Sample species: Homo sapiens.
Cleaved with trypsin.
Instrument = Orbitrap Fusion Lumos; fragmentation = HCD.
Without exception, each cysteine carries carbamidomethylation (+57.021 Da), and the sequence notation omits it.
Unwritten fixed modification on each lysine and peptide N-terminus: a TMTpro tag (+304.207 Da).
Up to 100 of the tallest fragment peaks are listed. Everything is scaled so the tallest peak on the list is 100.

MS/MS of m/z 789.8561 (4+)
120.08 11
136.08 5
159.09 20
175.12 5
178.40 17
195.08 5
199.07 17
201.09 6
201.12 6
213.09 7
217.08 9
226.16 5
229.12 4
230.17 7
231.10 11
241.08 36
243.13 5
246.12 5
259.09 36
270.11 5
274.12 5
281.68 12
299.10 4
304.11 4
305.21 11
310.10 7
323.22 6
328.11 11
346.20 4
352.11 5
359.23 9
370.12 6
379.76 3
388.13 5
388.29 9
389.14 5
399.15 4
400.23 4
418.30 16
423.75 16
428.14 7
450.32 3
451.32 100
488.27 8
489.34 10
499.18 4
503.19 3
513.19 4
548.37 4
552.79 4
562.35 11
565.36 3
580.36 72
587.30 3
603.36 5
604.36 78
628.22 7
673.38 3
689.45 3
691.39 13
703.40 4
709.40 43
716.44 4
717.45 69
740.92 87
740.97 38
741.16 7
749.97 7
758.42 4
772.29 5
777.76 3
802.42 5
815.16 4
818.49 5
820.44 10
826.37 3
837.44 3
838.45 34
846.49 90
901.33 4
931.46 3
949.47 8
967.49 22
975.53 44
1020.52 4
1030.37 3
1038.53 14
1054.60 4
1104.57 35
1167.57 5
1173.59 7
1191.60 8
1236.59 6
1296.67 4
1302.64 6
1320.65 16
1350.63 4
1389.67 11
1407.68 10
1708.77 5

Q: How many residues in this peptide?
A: 21 amino acid residues.

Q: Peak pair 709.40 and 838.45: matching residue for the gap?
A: Measured gap 129.05 versus residue mass 129.04: a match to glutamate (E).

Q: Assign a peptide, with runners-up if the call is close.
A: LADLEEESESWDNS(ph)EAEEEEK
Probability correct: 0.99
Alternatives: nothing close

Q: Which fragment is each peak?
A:
y1: 451.32
y1^2: 226.16
y2: 580.36
y3: 709.40
y4: 838.45
y5: 967.49
y6: 1038.53
y7: 1167.57
b1: 418.30
b2: 489.34
b3: 604.36
b4: 717.45
b5: 846.49
b6: 975.53
b7: 1104.57
b8: 1191.60
b9: 1320.65
b10: 1407.68
b12: 1708.77
y2-H2O: 562.35
y2-H2O^2: 281.68
y3-H2O: 691.39
y3-H2O^2: 346.20
y4-H2O: 820.44
y5-H2O: 949.47
y6-H2O: 1020.52
y8-H3PO4: 1236.59
y9-H3PO4: 1350.63
y11-H3PO4^2: 826.37
b8-H2O: 1173.59
b9-H2O: 1302.64
b10-H2O: 1389.67
a4: 689.45
a5: 818.49
internal ES-H2O: 199.07
internal EA: 201.09
internal DL-CO: 201.12
internal ES: 217.08
internal DL: 229.12
internal EE-CO: 231.10
internal EE-H2O: 241.08
internal LE: 243.13
internal SW-CO: 246.12
internal EE: 259.09
internal SW: 274.12
internal SES: 304.11
internal EEE-H2O: 370.12
internal EEE: 388.13
internal SWD: 389.14
internal SWDN: 503.19
immonium W: 159.09
tag ion: 305.21

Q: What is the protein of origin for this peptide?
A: Folliculin (FLCN, Q8NFG4), residues 289 to 309.